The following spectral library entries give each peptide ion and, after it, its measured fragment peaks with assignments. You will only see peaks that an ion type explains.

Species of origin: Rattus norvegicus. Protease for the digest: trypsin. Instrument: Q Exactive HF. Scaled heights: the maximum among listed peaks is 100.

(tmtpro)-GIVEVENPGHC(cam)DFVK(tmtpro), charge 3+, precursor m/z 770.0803
110.071[82] = immonium H
305.214[13] = tag ion
362.236[13] = b1
451.320[67] = y1
475.320[32] = b2
550.388[31] = y2
567.198[15] = int PGHC(cam)D
574.388[40] = b3
697.457[40] = y3
703.431[100] = b4
714.269[13] = int PGHC(cam)DF
802.499[54] = b5
812.483[43] = y4
931.541[63] = b6
972.514[69] = y5
1017.590[12] = a7
1045.584[79] = b7
1109.573[49] = y6
1166.594[19] = y7
1182.633[14] = b9-NH3
1199.657[25] = b9
1263.647[83] = y8
1308.722[16] = a10
1336.718[12] = b10
1611.775[24] = b12
1730.848[11] = a13
1758.842[14] = b13
2308.229[74] = prec
Chance of being right: 99%

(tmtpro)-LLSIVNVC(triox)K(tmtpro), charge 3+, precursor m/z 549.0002
186.123[8] = int VN-CO
214.118[8] = int VN
305.214[16] = tag ion
390.303[5] = a1
418.298[22] = b1
451.319[100] = y1
531.382[27] = b2
584.303[5] = y2-H2O
590.419[4] = a3
600.403[45] = b3-H2O
602.313[24] = y2
618.414[75] = b3
701.382[4] = y3
703.504[9] = a4
713.487[20] = b4-H2O
731.498[43] = b4
798.395[3] = y4-NH3
830.566[10] = b5
944.607[4] = b6
Chance of being right: 90%

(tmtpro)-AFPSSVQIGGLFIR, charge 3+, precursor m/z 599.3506
120.081[12] = immonium F
175.119[15] = y1
228.134[11] = int VQ
271.176[5] = y2-NH3
375.203[5] = int GGLF
376.251[25] = b1
418.244[5] = y3-NH3
435.271[7] = y3
495.325[7] = a2
523.319[87] = b2
605.376[16] = y5
662.398[100] = y6
689.393[22] = b4-H2O
707.404[16] = b4
766.441[8] = a5
775.481[61] = y7
776.425[57] = b5-H2O
794.436[44] = b5
865.509[5] = a6
875.493[8] = b6-H2O
886.514[19] = y8-NH3
893.504[15] = b6
903.539[49] = y8
1002.611[5] = y9
1021.563[9] = b7
1089.641[4] = y10
Chance of being right: 99%